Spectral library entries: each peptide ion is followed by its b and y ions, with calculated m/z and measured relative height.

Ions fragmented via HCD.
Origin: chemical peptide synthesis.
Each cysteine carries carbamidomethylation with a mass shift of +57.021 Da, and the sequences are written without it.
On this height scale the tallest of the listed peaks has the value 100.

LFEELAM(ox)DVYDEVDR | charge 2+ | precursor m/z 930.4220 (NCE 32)
175.12 ... 85 [y(1)]
261.16 ... 92 [b(2)]
290.15 ... 13 [y(2)]
389.21 ... 15 [y(3)]
390.20 ... 52 [b(3)]
518.26 ... 65 [y(4)]
519.24 ... 65 [b(4)]
579.24 ... 11 [y(9)^2+]
633.28 ... 35 [y(5)]
796.35 ... 100 [y(6)]
895.42 ... 71 [y(7)]
1010.44 ... 87 [y(8)]
1064.50 ... 9 [b(9)]
1157.48 ... 41 [y(9)]
1228.52 ... 74 [y(10)]
1341.60 ... 29 [y(11)]
1342.59 ... 11 [b(11)]

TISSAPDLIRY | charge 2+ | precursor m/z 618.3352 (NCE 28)
215.14 ... 100 [b(2)]
302.17 ... 17 [b(3)]
338.18 ... 7 [y(2)]
388.72 ... 18 [y(6)^2+]
451.27 ... 3 [y(3)]
460.24 ... 5 [b(5)]
511.27 ... 2 [y(9)^2+]
564.35 ... 6 [y(4)]
679.38 ... 2 [y(5)]
776.43 ... 64 [y(6)]
847.47 ... 10 [y(7)]
934.50 ... 14 [y(8)]
1021.53 ... 98 [y(9)]

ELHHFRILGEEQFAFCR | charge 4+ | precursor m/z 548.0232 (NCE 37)
173.09 ... 3 [b(4)^3+]
175.12 ... 25 [y(1)]
241.61 ... 3 [y(3)^2+]
335.15 ... 32 [y(2)]
380.19 ... 30 [b(3)]
410.71 ... 8 [b(6)^2+]
467.26 ... 10 [b(7)^2+]
482.22 ... 89 [y(3)]
517.25 ... 7 [b(4)]
523.80 ... 9 [b(8)^2+]
552.31 ... 13 [b(9)^2+]
553.26 ... 100 [y(4)]
616.83 ... 30 [b(10)^2+]
664.32 ... 3 [b(5)]
681.35 ... 35 [b(11)^2+]
700.32 ... 53 [y(5)]
745.38 ... 19 [b(12)^2+]
1046.59 ... 3 [b(8)]
1361.70 ... 7 [b(11)]

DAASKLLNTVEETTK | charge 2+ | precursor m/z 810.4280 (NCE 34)
147.11 ... 43 [y(1)]
187.07 ... 100 [b(2)]
248.16 ... 56 [y(2)]
258.11 ... 93 [b(3)]
345.14 ... 65 [b(4)]
349.21 ... 59 [y(3)]
457.75 ... 7 [b(9)^2+]
473.24 ... 26 [b(5)]
478.25 ... 46 [y(4)]
507.28 ... 2 [b(10)^2+]
571.81 ... 2 [b(11)^2+]
586.32 ... 78 [b(6)]
607.29 ... 50 [y(5)]
638.36 ... 30 [y(11)^2+]
681.88 ... 29 [y(12)^2+]
699.40 ... 28 [b(7)]
706.36 ... 23 [y(6)]
717.40 ... 19 [y(13)^2+]
752.91 ... 13 [y(14)^2+]
807.41 ... 31 [y(7)]
813.45 ... 7 [b(8)]
914.49 ... 6 [b(9)]
921.45 ... 67 [y(8)]
1013.56 ... 5 [b(10)]
1034.54 ... 79 [y(9)]
1142.61 ... 4 [b(11)]
1147.62 ... 64 [y(10)]
1271.65 ... 2 [b(12)]
1275.72 ... 10 [y(11)]
1362.75 ... 5 [y(12)]